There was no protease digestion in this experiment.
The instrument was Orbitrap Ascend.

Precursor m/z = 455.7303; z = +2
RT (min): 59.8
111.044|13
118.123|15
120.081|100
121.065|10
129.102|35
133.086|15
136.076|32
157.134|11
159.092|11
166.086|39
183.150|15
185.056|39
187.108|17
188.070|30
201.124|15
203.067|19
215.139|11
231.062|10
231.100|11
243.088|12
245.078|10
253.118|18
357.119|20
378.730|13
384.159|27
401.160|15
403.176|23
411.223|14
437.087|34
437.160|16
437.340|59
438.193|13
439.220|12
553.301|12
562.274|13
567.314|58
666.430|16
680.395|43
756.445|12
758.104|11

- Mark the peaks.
  166.086: y1 +F | 253.118: y2 +S | 439.220: y4 +VS | 567.314: y5 +K | 680.395: y6 +I | 231.062: b2 +DD | 553.301: b5-18 | 203.067: a2 | 120.081: imm. F

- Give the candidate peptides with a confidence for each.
  1) DDIKVSSF	strong, 95%

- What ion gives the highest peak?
  For m/z 120.081, the assignment is imm. F: the immonium ion of phenylalanine.

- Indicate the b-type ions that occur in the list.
  b2.

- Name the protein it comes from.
  Telomerase-binding protein EST1A (SMG6, Q86US8), residues 1008 to 1015.

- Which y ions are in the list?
  y1, y2, y4, y5 and y6.